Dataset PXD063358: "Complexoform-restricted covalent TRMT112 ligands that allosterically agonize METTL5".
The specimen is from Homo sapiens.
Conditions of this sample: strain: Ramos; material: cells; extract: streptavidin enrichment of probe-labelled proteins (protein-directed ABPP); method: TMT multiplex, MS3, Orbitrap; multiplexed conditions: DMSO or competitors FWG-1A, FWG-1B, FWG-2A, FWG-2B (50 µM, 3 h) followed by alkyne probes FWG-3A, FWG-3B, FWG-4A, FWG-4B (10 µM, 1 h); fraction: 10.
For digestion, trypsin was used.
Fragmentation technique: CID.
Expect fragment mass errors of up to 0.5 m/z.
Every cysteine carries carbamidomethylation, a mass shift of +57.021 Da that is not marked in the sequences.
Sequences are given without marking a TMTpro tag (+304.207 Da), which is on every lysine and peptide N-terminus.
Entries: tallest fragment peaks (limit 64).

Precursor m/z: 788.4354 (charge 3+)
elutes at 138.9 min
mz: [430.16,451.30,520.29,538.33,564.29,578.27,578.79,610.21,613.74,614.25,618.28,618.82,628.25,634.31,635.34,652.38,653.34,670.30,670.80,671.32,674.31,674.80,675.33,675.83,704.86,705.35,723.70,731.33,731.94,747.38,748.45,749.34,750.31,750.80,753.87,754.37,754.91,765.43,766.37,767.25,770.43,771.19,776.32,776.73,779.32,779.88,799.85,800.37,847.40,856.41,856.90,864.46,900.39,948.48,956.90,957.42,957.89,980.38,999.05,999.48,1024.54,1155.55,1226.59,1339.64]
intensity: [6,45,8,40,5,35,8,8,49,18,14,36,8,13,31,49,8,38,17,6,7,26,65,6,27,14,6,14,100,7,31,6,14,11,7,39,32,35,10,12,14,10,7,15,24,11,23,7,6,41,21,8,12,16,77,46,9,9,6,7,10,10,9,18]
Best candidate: LYTVCDVALCVINSK
How sure: firm
Lower-ranked matches: none close
Calculated monoisotopic mass: 2362.2886 Da | Mass error: -1.8 ppm | Intensity explained: 47% | Bond coverage: 8 of 14 | Protein match: Sister chromatid cohesion protein PDS5 homolog A (PDS5A, Q29RF7) | Location: 1075-1089 | Protein's organism: Homo sapiens
Assignments: 451.30 is y1+ +K | 538.33 is y2+ +S | 652.38 is y3+ +N | 765.43 is y4+ +I | 864.46 is y5+ +V | 1024.54 is y6+ +C | 1155.55 is b7+ | 578.27 is b7++ | 1226.59 is b8+ +A | 613.74 is b8++ | 1339.64 is b9+ +L | 670.30 is b9++ | 750.31 is b10++ +C | 799.85 is b11++ +V | 856.41 is b12++ +I | 956.90 is b14++ +NS | 520.29 is y2-H2O+ | 634.31 is y3-H2O+ | 635.34 is y3-NH3+ | 747.38 is y4-H2O+ | 748.45 is y4-NH3+ | 564.29 is b2-NH3+ | 653.34 is y3+ 13C | 749.34 is y4-NH3+ 13C | 766.37 is y4+ 13C